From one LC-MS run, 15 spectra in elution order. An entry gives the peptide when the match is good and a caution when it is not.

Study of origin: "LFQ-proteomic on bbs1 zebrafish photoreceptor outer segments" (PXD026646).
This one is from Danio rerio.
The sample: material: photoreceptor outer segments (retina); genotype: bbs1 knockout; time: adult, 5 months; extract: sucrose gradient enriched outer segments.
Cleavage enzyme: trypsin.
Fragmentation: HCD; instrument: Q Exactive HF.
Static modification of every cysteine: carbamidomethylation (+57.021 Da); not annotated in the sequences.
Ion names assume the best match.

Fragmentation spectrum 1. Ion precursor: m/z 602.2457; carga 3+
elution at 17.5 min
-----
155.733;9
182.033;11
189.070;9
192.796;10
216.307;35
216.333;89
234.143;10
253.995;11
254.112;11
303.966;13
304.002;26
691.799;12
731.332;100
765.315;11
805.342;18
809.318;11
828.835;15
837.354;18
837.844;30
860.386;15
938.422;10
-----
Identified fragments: 234.143 = y2 +SK | 731.332 = y7 | 860.386 = y8 +E | 691.799 = y13^2 | 765.315 = y14^2 +M[Oxidation] | 837.354 = y16^2 +GS | 189.070 = b2 +MG | 805.342 = y16-CH4SO^2 | 828.835 = y16-NH3^2
Candidates:
#1 MGSM[Oxidation]DNVGHEPGDNNSK 0.85
#2 something else 0.15

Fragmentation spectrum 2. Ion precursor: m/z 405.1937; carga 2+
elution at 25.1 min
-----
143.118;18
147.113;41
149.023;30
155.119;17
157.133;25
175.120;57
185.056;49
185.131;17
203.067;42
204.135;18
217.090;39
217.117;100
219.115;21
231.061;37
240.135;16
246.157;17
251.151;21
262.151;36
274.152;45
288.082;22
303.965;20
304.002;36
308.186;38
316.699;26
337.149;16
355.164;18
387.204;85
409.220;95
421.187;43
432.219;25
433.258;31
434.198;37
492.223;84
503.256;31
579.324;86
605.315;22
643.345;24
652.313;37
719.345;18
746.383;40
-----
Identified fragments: 175.120 = y1 +R | 246.157 = y2 +A | 409.220 = y3 +Y | 579.324 = y5 +GL | 231.061 = b2 +DD | 288.082 = b3 +G | 203.067 = a2
Candidates:
#1 DDGLYAR 0.98

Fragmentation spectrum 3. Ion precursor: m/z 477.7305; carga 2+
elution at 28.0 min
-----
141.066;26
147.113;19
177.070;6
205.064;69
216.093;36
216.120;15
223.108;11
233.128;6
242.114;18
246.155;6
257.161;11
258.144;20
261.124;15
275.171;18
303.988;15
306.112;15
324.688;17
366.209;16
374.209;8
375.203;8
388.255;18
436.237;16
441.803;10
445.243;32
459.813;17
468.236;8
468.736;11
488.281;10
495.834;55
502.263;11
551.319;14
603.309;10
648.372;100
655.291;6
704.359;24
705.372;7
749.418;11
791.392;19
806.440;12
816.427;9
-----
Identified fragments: 246.155 = y2 +AR | 375.203 = y3 +E | 488.281 = y4 +L | 603.309 = y5 +D | 704.359 = y6 +T | 791.392 = y7 +S | 223.108 = a2
Candidates:
#1 YSTDLEAR 0.90

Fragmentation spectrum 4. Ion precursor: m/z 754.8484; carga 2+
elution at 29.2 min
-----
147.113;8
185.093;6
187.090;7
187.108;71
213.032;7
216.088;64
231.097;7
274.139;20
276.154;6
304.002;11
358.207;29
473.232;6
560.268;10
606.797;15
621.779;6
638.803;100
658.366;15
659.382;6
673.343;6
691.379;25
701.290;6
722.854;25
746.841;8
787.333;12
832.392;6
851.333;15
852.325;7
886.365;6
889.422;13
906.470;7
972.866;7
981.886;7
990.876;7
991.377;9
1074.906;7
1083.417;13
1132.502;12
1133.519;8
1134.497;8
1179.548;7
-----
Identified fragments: 147.113 = y1 +K | 358.207 = y3 +PN | 473.232 = y4 +D | 560.268 = y5 +S | 673.343 = y6 +L | 889.422 = y8 +SE | 1132.502 = y10 +DQ | 621.779 = y11-H2O^2
Candidates:
#1 FTQDQSELSDPNK 0.90

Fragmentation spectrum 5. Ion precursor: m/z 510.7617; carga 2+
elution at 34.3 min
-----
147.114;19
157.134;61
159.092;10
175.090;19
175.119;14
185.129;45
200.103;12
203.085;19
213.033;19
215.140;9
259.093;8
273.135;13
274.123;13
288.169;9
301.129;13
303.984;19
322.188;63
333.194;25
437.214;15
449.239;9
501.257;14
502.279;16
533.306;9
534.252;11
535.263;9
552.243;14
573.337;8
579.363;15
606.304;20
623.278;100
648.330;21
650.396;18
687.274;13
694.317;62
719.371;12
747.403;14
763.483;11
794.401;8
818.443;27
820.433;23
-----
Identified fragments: 175.119 = y1 +R | 533.306 = y5 | 648.330 = y6 +D | 747.403 = y7 +V | 818.443 = y8 +A | 203.085 = b2 +AM | 274.123 = b3 +A | 175.090 = a2
Candidates:
#1 AMAVDVATSR 0.99

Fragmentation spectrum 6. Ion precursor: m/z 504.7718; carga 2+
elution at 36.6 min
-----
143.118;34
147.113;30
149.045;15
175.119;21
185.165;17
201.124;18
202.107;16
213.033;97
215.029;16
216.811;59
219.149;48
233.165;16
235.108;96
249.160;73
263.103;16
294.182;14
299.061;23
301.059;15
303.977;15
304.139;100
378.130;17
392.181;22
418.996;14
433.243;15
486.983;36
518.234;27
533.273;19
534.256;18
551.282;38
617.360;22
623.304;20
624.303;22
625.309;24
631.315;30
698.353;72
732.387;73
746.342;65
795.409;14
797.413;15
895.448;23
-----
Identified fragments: 147.113 = y1 +K | 433.243 = y4 +AQS | 617.360 = y6 +LA | 732.387 = y7 +D | 895.448 = y8 +Y | 392.181 = b3 +LYD | 249.160 = a2
Candidates:
#1 LYDLAAQSK 0.99

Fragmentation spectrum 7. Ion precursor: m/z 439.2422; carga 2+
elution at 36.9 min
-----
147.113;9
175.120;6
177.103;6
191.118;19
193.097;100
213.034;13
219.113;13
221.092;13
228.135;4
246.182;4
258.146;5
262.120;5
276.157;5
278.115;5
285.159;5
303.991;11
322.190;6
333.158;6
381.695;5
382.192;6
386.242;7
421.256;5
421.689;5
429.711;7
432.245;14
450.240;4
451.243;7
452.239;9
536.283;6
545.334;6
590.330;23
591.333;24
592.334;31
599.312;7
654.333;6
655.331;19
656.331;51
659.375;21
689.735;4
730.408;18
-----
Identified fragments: 147.113 = y1 +K | 276.157 = y2 +E | 432.245 = y4 +GV | 545.334 = y5 +I | 659.375 = y6 +N | 730.408 = y7 +A | 219.113 = b2 +FA | 333.158 = b3 +N | 258.146 = y2-H2O | 191.118 = a2 | 285.159 = internal NIG
Candidates:
#1 FANIGVEK 0.99

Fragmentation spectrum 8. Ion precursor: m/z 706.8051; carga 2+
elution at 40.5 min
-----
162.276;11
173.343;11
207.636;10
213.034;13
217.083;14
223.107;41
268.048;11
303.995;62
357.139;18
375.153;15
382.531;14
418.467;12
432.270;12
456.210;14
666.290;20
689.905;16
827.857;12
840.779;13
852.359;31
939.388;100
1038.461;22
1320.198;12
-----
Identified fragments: 666.290 = y5 | 852.359 = y7 +AD | 939.388 = y8 +S | 1038.461 = y9 +V | 375.153 = b4 | 357.139 = b4-H2O | 456.210 = b5-H2O | 217.083 = internal TD
Candidates:
#1 GTTDVSADMQEMK 0.90

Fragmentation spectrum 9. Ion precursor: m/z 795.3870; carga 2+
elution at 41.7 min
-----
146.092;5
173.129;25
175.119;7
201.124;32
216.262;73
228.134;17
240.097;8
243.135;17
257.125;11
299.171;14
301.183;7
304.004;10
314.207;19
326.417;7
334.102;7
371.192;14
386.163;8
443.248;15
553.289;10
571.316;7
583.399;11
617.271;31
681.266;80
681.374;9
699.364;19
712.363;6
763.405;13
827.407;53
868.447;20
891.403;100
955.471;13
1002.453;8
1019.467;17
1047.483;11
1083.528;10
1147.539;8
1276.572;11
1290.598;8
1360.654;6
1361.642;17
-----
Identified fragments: 175.119 = y1 +R | 681.266 = y5 | 891.403 = y7 +PI | 1019.467 = y8 +Q | 1147.539 = y9 +Q | 1276.572 = y10 +E | 201.124 = b2 +TV | 314.207 = b3 +L | 443.248 = b4 +E | 571.316 = b5 +Q | 699.364 = b6 +Q | 617.271 = y5-CH4SO | 827.407 = y7-CH4SO | 955.471 = y8-CH4SO | 1002.453 = y8-NH3 | 1083.528 = y9-CH4SO | 553.289 = b5-H2O | 173.129 = a2 | 243.135 = internal LE | 257.125 = internal QQ | 371.192 = internal LEQ
Candidates:
#1 TVLEQQPIPM[Oxidation]M[Oxidation]DR 0.99

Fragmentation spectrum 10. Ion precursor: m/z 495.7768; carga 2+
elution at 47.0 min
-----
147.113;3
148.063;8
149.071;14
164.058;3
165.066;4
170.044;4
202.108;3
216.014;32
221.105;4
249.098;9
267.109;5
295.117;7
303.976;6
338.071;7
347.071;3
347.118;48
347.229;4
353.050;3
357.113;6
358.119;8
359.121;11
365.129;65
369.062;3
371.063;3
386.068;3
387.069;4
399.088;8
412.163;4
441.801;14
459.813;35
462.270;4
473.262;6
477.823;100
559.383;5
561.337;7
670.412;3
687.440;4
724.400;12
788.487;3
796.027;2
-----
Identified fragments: 147.113 = y1 +K | 347.229 = y3 +SL | 559.383 = y5 +VL | 687.440 = y6 +Q | 788.487 = y7 +T | 670.412 = y6-NH3
Candidates:
#1 DSTQVLSLK 0.90

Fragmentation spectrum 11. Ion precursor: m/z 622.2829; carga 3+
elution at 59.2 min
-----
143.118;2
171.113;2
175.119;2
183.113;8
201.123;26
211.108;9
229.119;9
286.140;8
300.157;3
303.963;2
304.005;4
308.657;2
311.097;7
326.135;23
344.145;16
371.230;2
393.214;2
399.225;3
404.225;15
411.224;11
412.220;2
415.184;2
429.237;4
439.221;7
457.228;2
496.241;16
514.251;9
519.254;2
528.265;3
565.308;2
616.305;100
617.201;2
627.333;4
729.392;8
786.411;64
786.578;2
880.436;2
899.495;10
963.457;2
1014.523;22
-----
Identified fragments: 175.119 = y1 +R | 565.308 = y4 +YLN | 880.436 = y7 +NNS
Candidates:
#1 YEDTDYVVNNSYLNR 0.60
#2 something else 0.40

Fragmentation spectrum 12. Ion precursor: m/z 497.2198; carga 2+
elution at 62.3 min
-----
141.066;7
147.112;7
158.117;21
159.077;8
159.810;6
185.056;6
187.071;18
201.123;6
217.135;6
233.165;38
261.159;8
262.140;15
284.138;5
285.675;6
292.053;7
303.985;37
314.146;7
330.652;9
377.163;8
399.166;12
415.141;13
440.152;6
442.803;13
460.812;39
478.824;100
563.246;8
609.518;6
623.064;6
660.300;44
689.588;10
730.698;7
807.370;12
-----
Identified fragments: 147.112 = y1 +K | 262.140 = y2 +D | 377.163 = y3 +D | 563.246 = y4 +W | 660.300 = y5 +P | 330.652 = y5^2 | 807.370 = y6 +F | 187.071 = b2 +GE | 159.077 = a2 | 399.166 = internal PWD
Candidates:
#1 GEFPWDDK 0.99

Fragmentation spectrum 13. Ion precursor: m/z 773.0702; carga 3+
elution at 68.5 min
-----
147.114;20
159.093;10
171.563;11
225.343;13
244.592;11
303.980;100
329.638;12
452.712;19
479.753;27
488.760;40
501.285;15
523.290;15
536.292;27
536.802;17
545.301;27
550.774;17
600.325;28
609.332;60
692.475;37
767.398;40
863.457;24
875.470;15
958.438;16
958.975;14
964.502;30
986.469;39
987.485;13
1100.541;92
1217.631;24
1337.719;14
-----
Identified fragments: 147.114 = y1 +K | 1100.541 = y10 | 550.774 = y10^2 | 875.470 = b7 | 488.760 = b8^2 +T | 545.301 = b9^2 +L | 1217.631 = b10 +Q | 609.332 = b10^2 | 986.469 = y9-NH3 | 479.753 = b8-H2O^2 | 536.292 = b9-H2O^2 | 600.325 = b10-H2O^2 | 767.398 = precursor-NH3^3 | 159.093 = immonium W
Candidates:
#1 RPVAQWHTLQPEEEVDAALK 0.90

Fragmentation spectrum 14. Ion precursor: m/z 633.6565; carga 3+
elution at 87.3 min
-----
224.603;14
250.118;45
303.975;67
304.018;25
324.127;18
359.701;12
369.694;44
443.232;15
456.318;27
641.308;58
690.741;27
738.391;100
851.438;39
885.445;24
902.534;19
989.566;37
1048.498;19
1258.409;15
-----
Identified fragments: 738.391 = y6 | 369.694 = y6^2 | 885.445 = y7 +F | 443.232 = y7^2 | 324.127 = b3 +DHA | 641.308 = b6 +VFA | 851.438 = b8 +PL
Candidates:
#1 DHAVFAPLYFPSELHR 0.90

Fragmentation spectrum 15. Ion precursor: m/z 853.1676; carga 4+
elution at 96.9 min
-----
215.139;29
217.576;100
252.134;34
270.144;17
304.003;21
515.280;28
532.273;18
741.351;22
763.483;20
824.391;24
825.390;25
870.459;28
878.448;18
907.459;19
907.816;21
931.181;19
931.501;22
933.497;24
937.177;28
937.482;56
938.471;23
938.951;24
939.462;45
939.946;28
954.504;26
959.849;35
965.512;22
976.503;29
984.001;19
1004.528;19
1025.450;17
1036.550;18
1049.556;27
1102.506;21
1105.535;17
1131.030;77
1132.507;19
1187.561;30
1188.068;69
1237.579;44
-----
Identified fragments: 741.351 = y7 | 1102.506 = y20^2 | 1131.030 = y21^2 +G | 1187.561 = y22^2 +L | 824.391 = b8 | 937.482 = b9 +L | 1036.550 = b10 +V | 1188.068 = b23-H2O^2 | 825.390 = b8+i
Candidates:
#1 YQGYIGAALVLGGVDCTGPHLYSIYPHGSTDK 0.60
#2 something else 0.40